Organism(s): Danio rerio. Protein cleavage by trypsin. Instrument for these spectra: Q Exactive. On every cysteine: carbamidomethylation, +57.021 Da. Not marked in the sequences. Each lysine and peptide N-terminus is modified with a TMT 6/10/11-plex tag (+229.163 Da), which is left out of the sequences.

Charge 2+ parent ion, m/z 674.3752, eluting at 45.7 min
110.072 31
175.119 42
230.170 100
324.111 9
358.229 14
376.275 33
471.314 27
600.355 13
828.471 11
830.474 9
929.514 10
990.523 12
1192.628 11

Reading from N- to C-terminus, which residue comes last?
Arginine, written R.

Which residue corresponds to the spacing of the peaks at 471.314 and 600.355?
The match is glutamate (E): gap 129.041, residue mass 129.043.

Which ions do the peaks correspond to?
* 175.119 = y1
* 990.523 = y8
* 358.229 = b1
* 471.314 = b2
* 600.355 = b3
* 828.471 = b5
* 929.514 = b6
* 230.170 = intact tag

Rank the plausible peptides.
QLEVETLMR, 99%

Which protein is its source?
Lamin-B2 (lmnb2, B3DFN3), residues 177 to 185.

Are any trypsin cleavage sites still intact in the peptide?
Count: 0.

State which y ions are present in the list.
y1 and y8.

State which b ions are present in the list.
b1, b2, b3, b5 and b6.